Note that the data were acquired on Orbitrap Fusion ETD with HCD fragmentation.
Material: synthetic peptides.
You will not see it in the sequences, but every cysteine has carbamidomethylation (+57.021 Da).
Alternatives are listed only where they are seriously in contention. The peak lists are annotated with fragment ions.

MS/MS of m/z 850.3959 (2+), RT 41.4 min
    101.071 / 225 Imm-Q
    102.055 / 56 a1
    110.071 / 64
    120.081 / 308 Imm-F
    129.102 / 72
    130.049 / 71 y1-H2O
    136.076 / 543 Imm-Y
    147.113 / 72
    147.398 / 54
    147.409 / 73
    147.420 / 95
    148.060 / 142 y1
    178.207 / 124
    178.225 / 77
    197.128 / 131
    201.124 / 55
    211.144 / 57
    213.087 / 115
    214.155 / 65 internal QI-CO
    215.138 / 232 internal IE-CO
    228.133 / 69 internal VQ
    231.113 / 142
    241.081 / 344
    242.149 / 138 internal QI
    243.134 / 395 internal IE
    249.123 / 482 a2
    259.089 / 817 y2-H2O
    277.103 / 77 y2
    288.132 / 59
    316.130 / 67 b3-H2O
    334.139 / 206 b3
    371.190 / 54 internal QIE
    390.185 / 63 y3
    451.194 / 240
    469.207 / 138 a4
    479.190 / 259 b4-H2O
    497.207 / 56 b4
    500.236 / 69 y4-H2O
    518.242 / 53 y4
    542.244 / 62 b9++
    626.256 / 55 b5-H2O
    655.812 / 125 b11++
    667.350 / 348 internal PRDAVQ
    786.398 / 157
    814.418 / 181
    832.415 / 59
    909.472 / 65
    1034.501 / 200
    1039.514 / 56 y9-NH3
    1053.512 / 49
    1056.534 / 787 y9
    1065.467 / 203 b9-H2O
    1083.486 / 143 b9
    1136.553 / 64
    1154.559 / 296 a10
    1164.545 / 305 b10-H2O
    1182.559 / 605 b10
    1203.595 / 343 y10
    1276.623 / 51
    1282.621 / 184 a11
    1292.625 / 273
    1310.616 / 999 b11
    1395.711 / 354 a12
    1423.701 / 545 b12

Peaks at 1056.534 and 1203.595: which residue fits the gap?
gap=147.061; residue=phenylalanine (F); residue mass=147.068

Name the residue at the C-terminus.
Glutamate (E).

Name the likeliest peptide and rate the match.
EFGYFPRDAVQIEE, probability 0.90

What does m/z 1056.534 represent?
m/z 1056.534: y9, the last 9 residues (PRDAVQIEE), charge 1+.

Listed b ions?
b3, b4, b9, b10, b11 and b12.